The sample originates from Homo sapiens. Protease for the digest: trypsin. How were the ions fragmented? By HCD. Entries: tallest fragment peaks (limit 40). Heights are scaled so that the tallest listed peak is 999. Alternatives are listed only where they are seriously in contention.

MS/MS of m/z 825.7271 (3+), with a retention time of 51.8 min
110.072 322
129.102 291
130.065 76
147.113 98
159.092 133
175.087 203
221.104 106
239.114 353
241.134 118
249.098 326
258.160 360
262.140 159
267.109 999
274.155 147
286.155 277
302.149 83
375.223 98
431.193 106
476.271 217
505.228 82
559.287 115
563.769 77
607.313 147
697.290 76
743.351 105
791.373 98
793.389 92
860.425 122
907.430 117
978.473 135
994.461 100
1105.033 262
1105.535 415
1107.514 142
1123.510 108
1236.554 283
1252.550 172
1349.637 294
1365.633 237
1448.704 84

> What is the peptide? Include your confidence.
  HEPAFDKW[+15.9949]VIEEANWMTLDK (confidence 0.98)

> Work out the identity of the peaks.
110.072 H immonium
129.102 y1-H2O
147.113 y1
159.092 W immonium
239.114 a2
249.098 b2-H2O
262.140 y2
267.109 b2
274.155 W[+15.9949]V-CO internal
302.149 W[+15.9949]V internal
375.223 y3
431.193 PAFD internal
476.271 y4
505.228 b8-H2O 2+
559.287 PAFDK internal
563.769 b9 2+
607.313 y5
697.290 b6
793.389 y6
907.430 y7
978.473 y8
1105.033 y18 2+
1105.535 y18 2+ isotope
1107.514 y9
1236.554 y10
1349.637 y11
1448.704 y12

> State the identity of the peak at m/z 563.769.
You are looking at b9 2+ at m/z 563.769, which corresponds to the first 9 residues (HEPAFDKWV), charge 2+.

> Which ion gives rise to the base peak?
The identity of the m/z 267.109 peak is b2: the first 2 residues (HE), charge 1+.